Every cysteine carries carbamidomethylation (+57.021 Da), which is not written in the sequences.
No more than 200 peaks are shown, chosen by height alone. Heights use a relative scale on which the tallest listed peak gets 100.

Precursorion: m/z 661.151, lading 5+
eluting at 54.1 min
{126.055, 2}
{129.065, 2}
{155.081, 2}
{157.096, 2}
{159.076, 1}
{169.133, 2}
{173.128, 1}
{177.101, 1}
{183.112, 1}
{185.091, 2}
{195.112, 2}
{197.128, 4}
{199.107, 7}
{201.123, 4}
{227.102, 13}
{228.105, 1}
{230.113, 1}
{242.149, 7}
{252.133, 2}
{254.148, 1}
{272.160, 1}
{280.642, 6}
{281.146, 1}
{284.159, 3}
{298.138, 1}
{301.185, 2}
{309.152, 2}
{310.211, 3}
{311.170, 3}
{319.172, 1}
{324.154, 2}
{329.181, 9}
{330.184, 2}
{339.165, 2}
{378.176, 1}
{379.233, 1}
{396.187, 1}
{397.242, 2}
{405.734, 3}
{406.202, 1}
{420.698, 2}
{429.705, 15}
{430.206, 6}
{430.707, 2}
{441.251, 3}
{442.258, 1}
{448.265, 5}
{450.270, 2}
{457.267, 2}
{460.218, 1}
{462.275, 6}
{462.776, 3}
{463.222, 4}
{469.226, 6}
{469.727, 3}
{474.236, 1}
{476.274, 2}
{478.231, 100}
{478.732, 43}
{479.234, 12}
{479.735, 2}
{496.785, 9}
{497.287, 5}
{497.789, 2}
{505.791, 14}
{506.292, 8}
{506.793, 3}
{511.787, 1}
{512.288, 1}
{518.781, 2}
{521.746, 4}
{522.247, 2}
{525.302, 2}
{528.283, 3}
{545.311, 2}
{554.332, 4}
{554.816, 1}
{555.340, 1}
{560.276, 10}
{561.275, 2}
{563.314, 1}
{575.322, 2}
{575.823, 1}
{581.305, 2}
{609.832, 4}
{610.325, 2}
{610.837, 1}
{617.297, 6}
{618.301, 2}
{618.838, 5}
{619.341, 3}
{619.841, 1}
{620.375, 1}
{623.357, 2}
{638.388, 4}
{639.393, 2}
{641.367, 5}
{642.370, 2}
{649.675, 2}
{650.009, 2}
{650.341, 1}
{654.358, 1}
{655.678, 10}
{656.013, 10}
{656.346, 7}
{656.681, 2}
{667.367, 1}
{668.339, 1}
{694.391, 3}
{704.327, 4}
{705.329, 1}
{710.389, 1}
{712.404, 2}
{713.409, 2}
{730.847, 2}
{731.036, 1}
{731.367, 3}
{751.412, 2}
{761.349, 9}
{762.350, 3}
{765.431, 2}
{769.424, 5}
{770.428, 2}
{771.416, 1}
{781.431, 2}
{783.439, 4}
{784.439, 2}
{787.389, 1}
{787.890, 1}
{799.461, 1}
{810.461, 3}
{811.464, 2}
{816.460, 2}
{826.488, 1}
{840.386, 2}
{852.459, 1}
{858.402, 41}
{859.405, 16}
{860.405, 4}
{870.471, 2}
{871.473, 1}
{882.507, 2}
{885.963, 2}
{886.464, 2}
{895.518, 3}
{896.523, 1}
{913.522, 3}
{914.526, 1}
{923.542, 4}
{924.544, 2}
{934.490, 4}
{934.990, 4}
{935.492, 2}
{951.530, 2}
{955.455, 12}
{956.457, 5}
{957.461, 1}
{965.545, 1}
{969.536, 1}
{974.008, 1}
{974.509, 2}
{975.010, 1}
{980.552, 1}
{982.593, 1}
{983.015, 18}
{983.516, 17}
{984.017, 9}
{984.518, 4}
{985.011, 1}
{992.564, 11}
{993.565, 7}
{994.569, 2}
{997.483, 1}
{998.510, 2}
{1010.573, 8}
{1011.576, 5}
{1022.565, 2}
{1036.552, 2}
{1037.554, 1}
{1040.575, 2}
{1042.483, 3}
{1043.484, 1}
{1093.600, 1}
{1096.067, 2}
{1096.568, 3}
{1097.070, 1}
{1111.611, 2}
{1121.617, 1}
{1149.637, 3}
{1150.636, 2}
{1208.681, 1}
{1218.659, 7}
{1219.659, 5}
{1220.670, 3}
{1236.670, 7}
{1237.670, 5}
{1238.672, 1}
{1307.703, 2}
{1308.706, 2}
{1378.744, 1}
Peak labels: 129.065 (b2), 155.081 (int PG), 157.096 (int SP-CO), 159.076 (int SA), 169.133 (int PV-CO), 173.128 (int LS-CO), 183.112 (int LS-H2O), 185.091 (int SP), 195.112 (int PP), 197.128 (int PV), 199.107 (int PE-CO), 201.123 (int LS), 227.102 (int PE), 228.105 (int PE isotope), 230.113 (int SAA), 242.149 (b3), 252.133 (int PPG), 254.148 (int ALS-H2O), 272.160 (int ALS), 280.642 (y6++), 281.146 (y6++ isotope), 284.159 (int SPV), 298.138 (int APE), 301.185 (a4), 309.152 (y7++), 310.211 (int PVL), 311.170 (b4-H2O), 319.172 (y3), 324.154 (int PEP), 329.181 (b4), 330.184 (b4 isotope), 339.165 (int SPPG), 379.233 (int PPAL), 396.187 (int PPGSG), 397.242 (int LSPV), 406.202 (y4), 420.698 (y10-H2O++), 429.705 (y10++), 430.206 (y10++ isotope), 430.707 (y10++ 2nd isotope), 441.251 (int PVLM), 442.258 (int PVLM isotope), 448.265 (int PPPR), 463.222 (y5), 469.226 (y11-H2O++), 469.727 (y11-H2O++ isotope), 478.231 (y11++), 478.732 (y11++ isotope), 479.234 (y11++ 2nd isotope), 479.735 (y11++ 3rd isotope), 521.746 (y12++), 522.247 (y12++ isotope), 525.302 (b6), 554.332 (int PVLML), 555.340 (int PVLML isotope), 560.276 (y6), 561.275 (y6 isotope), 563.314 (int PPPALS), 617.297 (y7), 618.301 (y7 isotope), 620.375 (b7-H2O), 638.388 (b7), 639.393 (b7 isotope), 641.367 (int PVLMLS), 642.370 (int PPPRPP), 655.678 (y21+++), 656.013 (y21+++ isotope), 656.346 (y21+++ 2nd isotope), 656.681 (y21+++ 3rd isotope), 704.327 (y8), 705.329 (y8 isotope), 731.036 (y23+++), 731.367 (y23+++ isotope), 751.412 (b8-H2O), 761.349 (y9), 762.350 (y9 isotope), 769.424 (b8), 770.428 (b8 isotope), 840.386 (y10-H2O), 858.402 (y10), 859.405 (y10 isotope), 860.405 (y10 2nd isotope), 882.507 (b9), 885.963 (y19++), 886.464 (y19++ isotope), 934.490 (y20++), 934.990 (y20++ isotope), 935.492 (y20++ 2nd isotope), 951.530 (b10-H2O), 955.455 (y11), 956.457 (y11 isotope), 957.461 (y11 2nd isotope), 969.536 (b10), 974.008 (y21-H2O++), 974.509 (y21-H2O++ isotope), 975.010 (y21-H2O++ 2nd isotope), 983.015 (y21++), 983.516 (y21++ isotope), 984.017 (y21++ 2nd isotope), 984.518 (y21++ 3rd isotope), 1022.565 (b11-H2O), 1040.575 (b11), 1042.483 (y12), 1043.484 (y12 isotope), 1093.600 (b12-H2O), 1096.067 (y23++), 1096.568 (y23++ isotope), 1097.070 (y23++ 2nd isotope), 1111.611 (b12), 1121.617 (b23-H2O++)
Candidate: GALSPVLMLSAAPEPPPRPPPALSPPGSGPGSGSR
Chance of being right: 99%
Competing matches: none
PTMs: none
Intensity explained: 70%
Protein: Tetratricopeptide repeat protein 9B (TTC9B, Q8N6N2)
Residues: 4-38
Species: Homo sapiens
Stretches of unproven order: G1-A2, P5-V6, P13-E14, P17-L23, G33-R35

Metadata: Derived from Homo sapiens. enzyme=trypsin. How were the ions fragmented? By HCD.